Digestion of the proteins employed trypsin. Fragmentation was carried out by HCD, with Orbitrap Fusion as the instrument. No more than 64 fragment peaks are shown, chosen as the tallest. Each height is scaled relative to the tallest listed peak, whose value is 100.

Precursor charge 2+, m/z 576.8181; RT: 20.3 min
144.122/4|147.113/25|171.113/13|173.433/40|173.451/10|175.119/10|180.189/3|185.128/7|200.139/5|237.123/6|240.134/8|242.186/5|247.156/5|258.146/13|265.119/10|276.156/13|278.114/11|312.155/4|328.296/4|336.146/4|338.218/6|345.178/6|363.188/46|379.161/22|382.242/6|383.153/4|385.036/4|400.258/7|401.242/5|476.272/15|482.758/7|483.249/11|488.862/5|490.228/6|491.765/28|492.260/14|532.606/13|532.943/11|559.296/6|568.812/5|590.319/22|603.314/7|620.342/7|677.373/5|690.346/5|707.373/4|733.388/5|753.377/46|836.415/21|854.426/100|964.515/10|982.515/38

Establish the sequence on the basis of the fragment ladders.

From precursor m/z 576.8181 and charge 2+, the neutral mass comes to 1151.622 Da.

In the y series, reading runs from the C-terminus and begins at water plus a proton (19.018):
y1 147.113: +128.095 = K
y2 276.156: +129.043 = E
y3 363.188: +87.032 = S
y4 476.272: +113.084 = L/I
y5 590.319: +114.047 = N
y6 753.377: +163.058 = Y
y7 854.426: +101.049 = T
y8 982.515: +128.089 = K
Whole peptide (MH+) minus the last y ion: 170.11 = a gap that may be A + V, or G + L/I (this step gives no order)

b series, N-terminal residue first, counted from a proton (1.007):
b2 171.113: +170.106 = a gap that may be A + V, or G + L/I (this step gives no order)
b4 400.258: +229.145 = a gap that may be K + T (this step gives no order)

So far the sequence reads [gap 170.106]KTYNLSEK, with masses in place of the unread parts. Each L may be isoleucine.

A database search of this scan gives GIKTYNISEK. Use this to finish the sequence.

The gap of 170.106 is GI, calculated 170.106.
The peptide's calculated mass is 1151.619 Da.

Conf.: 0.99
Fragment annotation: y1 = 147.11; y2 = 276.16; y3 = 363.19; y4 = 476.27; y5 = 590.32; y6 = 753.38; y7 = 854.43; y8 = 982.52; y8(2+) = 491.77; b2 = 171.11; b4 = 400.26; y2-18 = 258.15; y3-18 = 345.18; y7-18 = 836.42; y8-18 = 964.52; y8-18(2+) = 482.76; y8-17(2+) = 483.25; b4-18 = 382.24; internal TY-28 = 237.12; internal IK = 242.19; internal TY = 265.12; internal YN = 278.11; internal TYN = 379.16